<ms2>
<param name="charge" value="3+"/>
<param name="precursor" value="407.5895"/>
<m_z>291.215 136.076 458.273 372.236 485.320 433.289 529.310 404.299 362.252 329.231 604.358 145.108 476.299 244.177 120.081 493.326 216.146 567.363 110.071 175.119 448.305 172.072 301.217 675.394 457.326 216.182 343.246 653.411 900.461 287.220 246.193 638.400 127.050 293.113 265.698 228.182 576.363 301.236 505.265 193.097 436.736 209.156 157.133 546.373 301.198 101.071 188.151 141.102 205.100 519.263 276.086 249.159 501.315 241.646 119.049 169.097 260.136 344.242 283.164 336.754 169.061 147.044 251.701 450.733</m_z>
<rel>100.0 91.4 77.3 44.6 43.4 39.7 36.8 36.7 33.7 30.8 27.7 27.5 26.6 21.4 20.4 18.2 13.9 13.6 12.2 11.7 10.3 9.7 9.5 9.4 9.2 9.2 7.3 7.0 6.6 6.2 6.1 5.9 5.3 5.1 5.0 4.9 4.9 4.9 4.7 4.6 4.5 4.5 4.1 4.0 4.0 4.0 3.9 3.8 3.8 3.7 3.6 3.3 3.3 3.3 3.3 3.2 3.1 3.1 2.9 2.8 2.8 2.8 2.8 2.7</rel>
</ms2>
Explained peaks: 291.215 is y1 +K(+144.10), 362.252 is y2 +A, 433.289 is y3 +A, 546.373 is y4 +I, 249.159 is y6^3 +QA, 216.146 is b1 +(+144.10)-A, 329.231 is b2 +I, 476.299 is b3 +F, 604.358 is b4 +Q, 675.394 is b5 +A, 344.242 is y2-H2O, 188.151 is a1, 301.236 is a2, 448.305 is a3, 576.363 is a4, 101.071 is immonium Q, 120.081 is immonium F, 145.108 is tag ion
Top candidate: (+144.10)-AIFQAIAAK(+144.10) (confidence 0.99)
PTMs: an iTRAQ 4-plex tag on the N-terminus and an iTRAQ 4-plex tag on K9; Explained intensity: 39%; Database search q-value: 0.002; From protein: 6-phosphogluconate dehydrogenase, decarboxylating (Pgd, Q9DCD0); Protein positions: 155-163; Protein's organism: Mus musculus; Observed mass: 1219.747 Da

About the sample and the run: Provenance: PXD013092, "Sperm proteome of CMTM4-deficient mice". Sample origin: Mus musculus. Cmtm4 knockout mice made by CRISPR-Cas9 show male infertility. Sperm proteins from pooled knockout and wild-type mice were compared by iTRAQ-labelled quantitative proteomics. Sample details: material: sperm; itraq mix: Cmtm4 knockout and wild type. The proteins were cleaved with trypsin. Acquired on Q Exactive.